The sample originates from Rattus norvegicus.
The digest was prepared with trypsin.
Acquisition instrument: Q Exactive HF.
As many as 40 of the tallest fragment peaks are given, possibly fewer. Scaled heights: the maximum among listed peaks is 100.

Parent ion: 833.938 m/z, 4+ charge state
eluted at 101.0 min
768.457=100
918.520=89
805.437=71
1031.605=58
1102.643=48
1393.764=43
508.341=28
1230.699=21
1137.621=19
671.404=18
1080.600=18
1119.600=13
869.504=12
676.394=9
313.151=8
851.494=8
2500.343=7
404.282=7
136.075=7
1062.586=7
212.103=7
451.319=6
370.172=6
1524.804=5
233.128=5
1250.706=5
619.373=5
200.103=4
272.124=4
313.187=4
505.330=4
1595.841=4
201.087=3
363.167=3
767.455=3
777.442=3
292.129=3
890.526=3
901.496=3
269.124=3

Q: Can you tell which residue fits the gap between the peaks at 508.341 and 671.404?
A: The spacing of 163.063 matches tyrosine (Y), whose residue mass is 163.063.

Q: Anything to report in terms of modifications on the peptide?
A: Yes - a TMTpro tag on the N-terminus and a TMTpro tag on K26.

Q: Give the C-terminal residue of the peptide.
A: K (lysine).

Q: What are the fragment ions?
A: y1 +K[+304.2071] = 451.319 | y2 +G = 508.341 | y3 +Y = 671.404 | y4 +P = 768.457 | y5 +T = 869.504 | y7 +PN = 1080.600 | y8 +G = 1137.621 | y9 +L = 1250.706 | b1 +[+304.2071]-V = 404.282 | b2 +T = 505.330 | b3 +N = 619.373 | b4 +G = 676.394 | b5 +E = 805.437 | b6 +L = 918.520 | b7 +L = 1031.605 | b8 +A = 1102.643 | b9 +Q = 1230.699 | b10 +Y = 1393.764 | b11 +M = 1524.804 | b12 +A = 1595.841 | y5-H2O = 851.494 | y7-H2O = 1062.586 | b6-NH3 = 901.496 | a5 = 777.442 | a6 = 890.526 | int. AQ = 200.103 | int. AE = 201.087 | int. PN = 212.103 | int. GPN = 269.124 | int. AEA = 272.124 | int. QY = 292.129 | int. PNT = 313.151 | int. LAQ = 313.187 | int. AQY = 363.167 | int. GPNT = 370.172 | immonium Y = 136.075

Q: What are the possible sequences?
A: [+304.2071]-VTNGELLAQYMAEAASELGPNTPYGK[+304.2071] (0.99)